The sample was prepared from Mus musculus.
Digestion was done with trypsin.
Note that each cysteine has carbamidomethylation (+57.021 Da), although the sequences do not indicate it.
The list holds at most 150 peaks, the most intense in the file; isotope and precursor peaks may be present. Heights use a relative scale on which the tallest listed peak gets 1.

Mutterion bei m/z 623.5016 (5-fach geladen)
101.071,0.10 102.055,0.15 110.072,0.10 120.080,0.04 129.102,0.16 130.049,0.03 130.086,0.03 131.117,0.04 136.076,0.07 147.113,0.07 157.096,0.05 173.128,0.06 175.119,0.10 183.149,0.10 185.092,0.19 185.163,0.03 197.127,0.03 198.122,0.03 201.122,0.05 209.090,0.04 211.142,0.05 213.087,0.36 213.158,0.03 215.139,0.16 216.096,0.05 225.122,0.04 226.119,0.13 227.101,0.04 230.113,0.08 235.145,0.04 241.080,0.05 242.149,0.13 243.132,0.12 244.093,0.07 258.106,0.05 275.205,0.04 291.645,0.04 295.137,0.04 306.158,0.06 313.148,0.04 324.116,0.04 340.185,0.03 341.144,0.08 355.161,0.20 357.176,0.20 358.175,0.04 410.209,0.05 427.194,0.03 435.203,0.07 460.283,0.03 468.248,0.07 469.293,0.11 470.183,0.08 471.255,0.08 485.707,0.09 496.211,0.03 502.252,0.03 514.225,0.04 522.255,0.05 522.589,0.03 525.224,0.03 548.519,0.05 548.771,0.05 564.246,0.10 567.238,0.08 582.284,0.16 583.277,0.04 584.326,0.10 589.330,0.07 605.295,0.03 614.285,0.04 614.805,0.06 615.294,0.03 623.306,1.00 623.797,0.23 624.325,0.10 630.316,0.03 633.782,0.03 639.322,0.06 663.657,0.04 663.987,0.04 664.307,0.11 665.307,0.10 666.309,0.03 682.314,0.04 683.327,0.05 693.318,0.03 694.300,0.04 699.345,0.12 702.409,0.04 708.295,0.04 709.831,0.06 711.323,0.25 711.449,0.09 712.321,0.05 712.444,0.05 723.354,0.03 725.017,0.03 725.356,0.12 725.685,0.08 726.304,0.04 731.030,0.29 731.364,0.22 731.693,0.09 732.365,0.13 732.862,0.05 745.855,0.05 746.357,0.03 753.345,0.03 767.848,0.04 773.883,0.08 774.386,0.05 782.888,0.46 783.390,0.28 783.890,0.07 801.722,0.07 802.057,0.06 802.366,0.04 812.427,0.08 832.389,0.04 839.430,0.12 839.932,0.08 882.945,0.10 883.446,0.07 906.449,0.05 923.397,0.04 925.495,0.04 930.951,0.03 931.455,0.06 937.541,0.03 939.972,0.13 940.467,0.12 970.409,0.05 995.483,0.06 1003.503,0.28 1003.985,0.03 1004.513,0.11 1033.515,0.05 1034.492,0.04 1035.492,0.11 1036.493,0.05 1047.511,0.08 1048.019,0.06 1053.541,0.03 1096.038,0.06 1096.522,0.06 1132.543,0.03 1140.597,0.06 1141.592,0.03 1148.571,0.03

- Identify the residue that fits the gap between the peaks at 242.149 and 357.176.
  The residue matching the gap of 115.027 is aspartate (D), residue mass 115.027.

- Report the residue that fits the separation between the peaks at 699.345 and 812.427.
  The observed gap, 113.082, agrees with the residue mass of leucine or isoleucine (L/I), 113.084.

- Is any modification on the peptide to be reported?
  Nope.

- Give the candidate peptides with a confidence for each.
  IQDPQEPDPSQNSITGEHSQLLDDGHKK
Confidence in the match: 99%

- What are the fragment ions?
  147.113,y1
275.205,y2
469.293,y4
235.145,y4²⁺
584.326,y5
699.345,y6
812.427,y7
925.495,y8
1140.597,y10
639.322,y11²⁺
782.888,y14²⁺
522.255,y14³⁺
839.430,y15²⁺
882.945,y16²⁺
939.972,y17²⁺
1003.985,y18²⁺
1047.511,y19²⁺
1096.038,y20²⁺
731.030,y20³⁺
801.722,y22³⁺
242.149,b2
357.176,b3
582.284,b5
711.323,b6
923.397,b8
129.102,y1-H2O
130.086,y1-NH3
198.122,y3-NH3²⁺
682.314,y6-NH3
630.316,y11-H2O²⁺
723.354,y13-H2O²⁺
773.883,y14-H2O²⁺
930.951,y17-H2O²⁺
931.455,y17-NH3²⁺
995.483,y18-NH3²⁺
225.122,b2-NH3
693.318,b6-H2O
694.300,b6-NH3
295.137,int(PSQ-H2O)
313.148,int(PSQ)
341.144,int(QDP)
355.161,int(PQE)
427.194,int(PSQN)
470.183,int(DPQE)
514.225,int(PSQNS)
567.238,int(PQEPD)
101.071,imm. Q
102.055,imm. E
110.072,imm. H
522.589,y14³⁺ isotope
712.321,b6 isotope
731.364,y20³⁺ isotope
731.693,y20³⁺ 2nd isotope
774.386,y14-H2O²⁺ isotope
783.390,y14²⁺ isotope
783.890,y14²⁺ 2nd isotope
802.057,y22³⁺ isotope
839.932,y15²⁺ isotope
883.446,y16²⁺ isotope
940.467,y17²⁺ isotope
1048.019,y19²⁺ isotope
1141.592,y10 isotope

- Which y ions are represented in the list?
  y1, y2, y4, y5, y6, y7, y8, y10, y11, y14, y15, y16, y17, y18, y19, y20 and y22.

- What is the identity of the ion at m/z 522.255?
  m/z 522.255 is y14³⁺: the last 14 residues (TGEHSQLLDDGHKK), charge 3+.

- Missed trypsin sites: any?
  1 in total, after K27.